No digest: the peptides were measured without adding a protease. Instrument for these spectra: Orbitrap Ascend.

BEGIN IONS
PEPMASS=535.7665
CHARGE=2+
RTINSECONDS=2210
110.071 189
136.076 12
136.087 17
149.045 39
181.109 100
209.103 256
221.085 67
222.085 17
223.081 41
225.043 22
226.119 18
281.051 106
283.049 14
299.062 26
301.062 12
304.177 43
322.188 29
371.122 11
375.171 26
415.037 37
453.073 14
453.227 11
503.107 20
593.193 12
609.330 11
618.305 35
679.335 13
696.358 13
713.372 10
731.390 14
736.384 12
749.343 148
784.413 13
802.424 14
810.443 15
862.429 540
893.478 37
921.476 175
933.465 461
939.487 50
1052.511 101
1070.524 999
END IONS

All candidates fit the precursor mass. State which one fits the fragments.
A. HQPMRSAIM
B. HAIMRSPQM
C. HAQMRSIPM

B, sequence HAIMRSPQM. The b and y ions that match come to 2 for A, 11 for B and 4 for C.

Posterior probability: 99%
Fragment ions:
1070.524	precursor
862.429	y7
933.465	y8
209.103	b2
110.071	Imm-H
921.476	b8
749.343	y6
181.109	a2
304.177	b3-H2O
893.478	a8
618.305	y5
322.188	b3
375.171	y3
226.119	internal PQ
696.358	b6
679.335	b6-NH3
609.330	b5
453.227	b4